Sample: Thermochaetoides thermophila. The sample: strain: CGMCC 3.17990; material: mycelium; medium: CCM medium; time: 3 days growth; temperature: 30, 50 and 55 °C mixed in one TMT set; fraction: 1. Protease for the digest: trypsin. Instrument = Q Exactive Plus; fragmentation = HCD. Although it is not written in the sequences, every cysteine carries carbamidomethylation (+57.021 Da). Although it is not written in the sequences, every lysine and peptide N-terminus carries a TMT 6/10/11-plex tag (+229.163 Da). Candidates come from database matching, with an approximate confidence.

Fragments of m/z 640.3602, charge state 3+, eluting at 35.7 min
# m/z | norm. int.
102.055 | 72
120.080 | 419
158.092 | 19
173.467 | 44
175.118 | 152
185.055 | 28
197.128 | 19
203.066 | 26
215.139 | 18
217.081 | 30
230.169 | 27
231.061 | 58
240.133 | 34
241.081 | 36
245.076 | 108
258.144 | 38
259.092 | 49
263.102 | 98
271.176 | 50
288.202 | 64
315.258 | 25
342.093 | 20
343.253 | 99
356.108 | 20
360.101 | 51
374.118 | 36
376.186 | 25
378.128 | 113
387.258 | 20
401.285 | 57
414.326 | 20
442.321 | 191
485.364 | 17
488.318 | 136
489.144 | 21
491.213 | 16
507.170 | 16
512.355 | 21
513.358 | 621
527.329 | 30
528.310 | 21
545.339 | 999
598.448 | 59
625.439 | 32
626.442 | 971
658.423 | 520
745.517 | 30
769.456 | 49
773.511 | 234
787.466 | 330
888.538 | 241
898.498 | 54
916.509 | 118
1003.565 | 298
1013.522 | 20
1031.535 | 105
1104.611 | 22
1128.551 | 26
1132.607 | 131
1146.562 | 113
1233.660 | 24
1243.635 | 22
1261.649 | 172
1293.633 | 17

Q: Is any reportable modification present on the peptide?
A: Nope.

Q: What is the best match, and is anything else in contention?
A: LVALFDDEEIGSLLR
Assignment confidence: 99%

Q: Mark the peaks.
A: imm(E) 102.055 | imm(F) 120.080 | y(1)-NH3 158.092 | y(1) 175.118 | internal DD-CO 203.066 | internal DE-CO 217.081 | intact tag 230.169 | internal DD 231.061 | internal IGS-H2O 240.133 | internal EE-H2O 241.081 | internal DE 245.076 | internal IGS 258.144 | internal EE 259.092 | internal FD 263.102 | y(2)-NH3 271.176 | y(2) 288.202 | a(1) 315.258 | internal DDE-H2O 342.093 | b(1) 343.253 | internal DEE-H2O 356.108 | internal DDE 360.101 | internal DEE 374.118 | internal LFD 376.186 | internal FDD 378.128 | y(3) 401.285 | a(2) 414.326 | b(2) 442.321 | a(3) 485.364 | y(4) 488.318 | internal DDEE 489.144 | internal LFDD 491.213 | internal FDDE 507.170 | b(3) 513.358 | y(5)-H2O 527.329 | y(5)-NH3 528.310 | y(5) 545.339 | a(4) 598.448 | b(4) 626.442 | y(6) 658.423 | a(5) 745.517 | y(7)-H2O 769.456 | b(5) 773.511 | y(7) 787.466 | b(6) 888.538 | y(8)-H2O 898.498 | y(8) 916.509 | b(7) 1003.565 | y(9)-H2O 1013.522 | y(9) 1031.535 | a(8) 1104.611 | y(10)-H2O 1128.551 | b(8) 1132.607 | y(10) 1146.562 | a(9) 1233.660 | b(9)-H2O 1243.635 | b(9) 1261.649 | y(11) 1293.633